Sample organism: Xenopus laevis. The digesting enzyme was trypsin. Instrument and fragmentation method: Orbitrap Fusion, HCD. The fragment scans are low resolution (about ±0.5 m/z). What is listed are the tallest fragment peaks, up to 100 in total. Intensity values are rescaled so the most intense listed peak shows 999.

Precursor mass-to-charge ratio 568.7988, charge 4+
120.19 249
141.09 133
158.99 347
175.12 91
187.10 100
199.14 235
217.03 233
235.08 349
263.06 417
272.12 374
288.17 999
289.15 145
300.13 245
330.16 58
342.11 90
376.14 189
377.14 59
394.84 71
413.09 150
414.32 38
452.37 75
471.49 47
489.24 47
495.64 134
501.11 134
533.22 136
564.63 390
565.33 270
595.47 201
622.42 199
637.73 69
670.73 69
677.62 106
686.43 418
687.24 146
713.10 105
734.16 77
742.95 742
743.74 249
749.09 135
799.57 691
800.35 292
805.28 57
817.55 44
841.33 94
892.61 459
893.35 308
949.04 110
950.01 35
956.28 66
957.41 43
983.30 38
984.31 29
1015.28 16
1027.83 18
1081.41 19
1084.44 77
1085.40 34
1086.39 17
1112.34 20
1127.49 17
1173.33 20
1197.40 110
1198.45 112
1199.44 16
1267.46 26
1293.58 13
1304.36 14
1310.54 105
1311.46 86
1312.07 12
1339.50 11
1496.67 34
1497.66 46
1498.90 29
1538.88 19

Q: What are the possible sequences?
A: FDLLWLIQDKPDRDNDLR
Confidence in the match: very strong

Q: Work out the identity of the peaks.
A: 175.12 y1+ +R, 288.17 y2+ +L, 501.11 y8++, 622.42 y10++ +DK, 686.43 y11++ +Q, 495.64 y12+++ +I, 799.57 y13++ +L, 533.22 y13+++, 892.61 y14++ +W, 595.47 y14+++, 949.04 y15++ +L, 670.73 y16+++ +L, 263.06 b2+ +FD, 376.14 b3+ +L, 489.24 b4+ +L, 983.30 y8-NH3+, 235.08 a2+, 742.95 y12++ or b12++, 120.19 imm(F), 158.99 imm(W), 377.14 b3+ isotope, 984.31 y8-NH3+ isotope

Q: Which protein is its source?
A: DNA replication licensing factor mcm7-B (mcm7-b, Q7ZXB1), residues 514 to 531.

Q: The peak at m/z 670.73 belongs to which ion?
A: The signal at m/z 670.73 corresponds to y16+++, namely the last 16 residues (LLWLIQDKPDRDNDLR), charge 3+.

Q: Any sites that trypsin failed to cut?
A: Missed sites: 1, after R13.

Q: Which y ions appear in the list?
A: y1, y2, y8, y10, y11, y12, y13, y14, y15 and y16.